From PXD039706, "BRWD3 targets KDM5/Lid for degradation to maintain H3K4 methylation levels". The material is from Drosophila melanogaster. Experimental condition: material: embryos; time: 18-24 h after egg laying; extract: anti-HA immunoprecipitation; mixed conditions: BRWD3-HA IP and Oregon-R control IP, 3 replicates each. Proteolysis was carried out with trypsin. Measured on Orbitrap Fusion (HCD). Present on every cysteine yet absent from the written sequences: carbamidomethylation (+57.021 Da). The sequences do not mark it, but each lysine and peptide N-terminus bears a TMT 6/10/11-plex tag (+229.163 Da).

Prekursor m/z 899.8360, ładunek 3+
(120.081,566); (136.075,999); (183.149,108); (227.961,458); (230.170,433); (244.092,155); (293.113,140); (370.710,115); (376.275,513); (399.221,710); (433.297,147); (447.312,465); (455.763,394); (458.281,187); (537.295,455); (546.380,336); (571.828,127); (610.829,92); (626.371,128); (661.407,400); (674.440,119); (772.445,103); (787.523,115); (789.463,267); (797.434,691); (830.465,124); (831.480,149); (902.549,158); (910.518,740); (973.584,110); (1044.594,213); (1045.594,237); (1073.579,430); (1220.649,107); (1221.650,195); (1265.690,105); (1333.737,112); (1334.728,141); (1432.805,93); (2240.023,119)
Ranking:
#1 DLPANGLYFLVYEALQDVAK (99%)
Formula: C121[13C]8H199N25[15N]2O35 | Theoretical neutral mass: 2696.4831 Da | Error: +1.1 ppm | Explained intensity: 64% | Bond coverage: 15 of 19 | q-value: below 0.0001 | Source protein: Congested-like trachea protein (colt, Q9VQG4) | Position in protein: 185-204 | Organism: Drosophila melanogaster | Observed mass: 2696.486 Da | Order taken from the database: D1-L2, P3-A4, N5-G6, Y12-E13
Labelled peaks:
120.081,imm(F)
136.075,imm(Y)
230.170,intact tag
244.092,int(QD)
293.113,int(YE)
376.275,y1
447.312,y2
458.281,b2
546.380,y3
626.371,b4
661.407,y4
772.445,y5-NH3
789.463,y5
797.434,b6
902.549,y6
910.518,b7
973.584,y7
1073.579,b8
1220.649,b9
1265.690,y9
1333.737,b10
1432.805,b11